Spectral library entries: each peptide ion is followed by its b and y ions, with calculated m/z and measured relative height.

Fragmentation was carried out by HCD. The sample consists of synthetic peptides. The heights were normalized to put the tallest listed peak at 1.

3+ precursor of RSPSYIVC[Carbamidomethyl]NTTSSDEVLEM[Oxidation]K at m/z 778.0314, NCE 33
<pre>
147.113|0.593 = y1
294.148|0.381 = y2
352.690|0.097 = b6(2+)
423.191|0.154 = y3
536.275|0.345 = y4
591.289|0.750 = b5
704.373|1.000 = b6
764.386|0.107 = y6
803.441|0.877 = b7
879.413|0.157 = y7
963.472|0.175 = b8
966.445|0.195 = y8
1053.477|0.439 = y9
1077.515|0.169 = b9
1154.525|0.336 = y10
</pre>

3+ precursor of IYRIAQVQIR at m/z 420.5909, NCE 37
<pre>
175.119|0.651 = y1
208.634|0.003 = y3(2+)
217.132|0.026 = b3(2+)
258.169|0.006 = y4(2+)
273.674|0.005 = b4(2+)
277.155|0.040 = b2
288.203|0.261 = y2
309.192|0.007 = b5(2+)
373.221|0.010 = b6(2+)
416.262|0.474 = y3
433.256|0.279 = b3
486.785|0.002 = b8(2+)
492.309|0.238 = y8(2+)
515.330|0.435 = y4
543.327|0.003 = b9(2+)
546.340|0.073 = b4
573.841|1.000 = y9(2+)
617.377|0.179 = b5
643.389|0.161 = y5
714.426|0.230 = y6
745.436|0.184 = b6
827.510|0.181 = y7
972.562|0.014 = b8
</pre>

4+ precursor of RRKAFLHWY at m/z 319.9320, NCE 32
<pre>
147.773|0.006 = b3(3+)
157.108|0.122 = b2(2+)
171.452|0.010 = b4(3+)
182.081|0.548 = y1
220.475|0.019 = b5(3+)
221.156|0.153 = b3(2+)
256.674|0.128 = b4(2+)
303.856|0.533 = b7(3+)
313.210|0.113 = b2
330.209|0.515 = b5(2+)
365.882|0.093 = b8(3+)
368.160|0.049 = y2
386.751|0.723 = b6(2+)
455.280|1.000 = b7(2+)
505.219|0.048 = y3
512.342|0.055 = b4
659.410|0.134 = b5
772.494|0.273 = b6
</pre>

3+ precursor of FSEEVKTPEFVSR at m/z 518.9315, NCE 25
<pre>
175.119|0.010 = y1
235.108|0.225 = b2
254.648|0.025 = y4(2+)
262.151|0.033 = y2
361.219|0.057 = y3
364.150|0.029 = b3
367.695|0.185 = y6(2+)
411.206|0.017 = b7(2+)
418.219|0.051 = y7(2+)
482.267|0.109 = y8(2+)
493.193|0.036 = b4
508.288|0.141 = y4
524.253|0.019 = b9(2+)
531.801|0.144 = y9(2+)
592.261|0.026 = b5
596.322|0.207 = y10(2+)
637.330|0.041 = y5
660.843|0.902 = y11(2+)
704.359|1.000 = y12(2+)
720.356|0.007 = b6
734.383|0.237 = y6
821.404|0.064 = b7
835.431|0.146 = y7
963.526|0.043 = y8
1047.499|0.028 = b9
</pre>

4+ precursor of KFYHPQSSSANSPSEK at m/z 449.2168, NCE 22
<pre>
147.113|0.029 = y1
230.624|0.205 = y4(2+)
274.140|0.105 = y5(2+)
276.155|0.021 = y2
331.161|0.045 = y6(2+)
363.187|0.142 = y3
378.517|0.004 = b10(3+)
416.532|0.005 = b11(3+)
439.234|0.004 = b3
444.722|1.000 = b7(2+)
445.542|0.122 = b12(3+)
460.240|0.654 = y4
488.238|0.046 = b8(2+)
531.754|0.360 = b9(2+)
547.272|0.225 = y5
549.918|0.025 = b15(3+)
567.272|0.418 = b10(2+)
576.293|0.143 = b4
624.294|0.515 = b11(2+)
661.315|0.138 = y6
667.810|0.077 = b12(2+)
801.404|0.008 = b6
</pre>

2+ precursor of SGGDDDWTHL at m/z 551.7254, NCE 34
<pre>
132.102|0.031 = y1
145.061|0.853 = b2
202.082|0.267 = b3
269.161|1.000 = y2
317.109|0.142 = b4
336.161|0.009 = y5(2+)
370.208|0.484 = y3
393.674|0.007 = y6(2+)
432.136|0.039 = b5
451.188|0.017 = y7(2+)
479.699|0.008 = y8(2+)
547.163|0.020 = b6
556.288|0.298 = y4
671.315|0.277 = y5
786.342|0.315 = y6
901.369|0.158 = y7
958.390|0.268 = y8
1015.412|0.152 = y9
</pre>